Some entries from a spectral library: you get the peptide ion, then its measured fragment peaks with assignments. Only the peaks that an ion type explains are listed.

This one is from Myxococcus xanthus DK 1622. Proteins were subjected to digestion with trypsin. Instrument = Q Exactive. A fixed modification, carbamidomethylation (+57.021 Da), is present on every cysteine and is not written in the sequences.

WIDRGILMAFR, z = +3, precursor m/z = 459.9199
104.05 17 imm. M
112.09 9 imm. R-NH3
120.08 31 imm. F
158.09 10 y1-NH3
159.09 65 imm. W
175.12 63 y1
272.18 19 a2
305.16 10 y2-NH3
393.22 32 y3
454.25 11 precursor-NH3+++
482.28 24 y8++
524.27 37 y4
539.80 30 y9++
596.34 100 y10++
637.35 17 y5
713.41 8 a6
741.41 9 b6
807.46 11 y7
Chance of being right: 99%

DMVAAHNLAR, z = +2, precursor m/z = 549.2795
86.10 32 imm. L/I
104.05 5 imm. M
110.07 19 imm. H
112.09 5 imm. R-NH3
143.12 7 int(VA-CO)
158.09 4 y1-NH3
171.11 9 int(VA)
175.12 37 y1
219.08 89 a2
246.16 8 y2
247.07 100 b2
305.67 32 y5++
341.19 16 y6++
346.14 26 b3
376.71 31 y7++
417.18 8 b4
426.25 23 y8++
473.28 23 y4
491.77 5 y9++
610.34 37 y5
681.38 47 y6
752.42 97 y7
851.48 30 y8
Chance of being right: 99%

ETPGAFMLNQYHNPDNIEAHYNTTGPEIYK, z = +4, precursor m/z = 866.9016
310.18 37 y2
367.16 25 b4-H2O
373.19 20 int(PGAF)
423.26 11 y3
438.20 14 b5-H2O
504.23 15 int(PGAFM)
617.31 10 int(PGAFML)
661.82 15 y11++
697.34 17 y12++
706.38 15 y6
807.42 11 y7
809.38 67 y28++++
809.63 100 y28++++ iso1
809.88 86 y28++++ iso2
873.40 14 y22+++
875.43 10 y15++
908.47 13 y8
911.10 13 y23+++
911.43 25 y23+++ iso1
954.78 19 y24+++
981.47 40 y17++
1003.80 23 y25+++
1022.51 37 y9
1027.48 14 y26+++
1038.49 18 y18++
1046.49 24 y27+++
1078.84 20 y28+++
1107.01 17 y19++
1107.51 27 y19++ iso1
1185.58 32 y10
1188.55 10 y20++
1322.63 14 y11
1393.68 10 y12
Chance of being right: 99%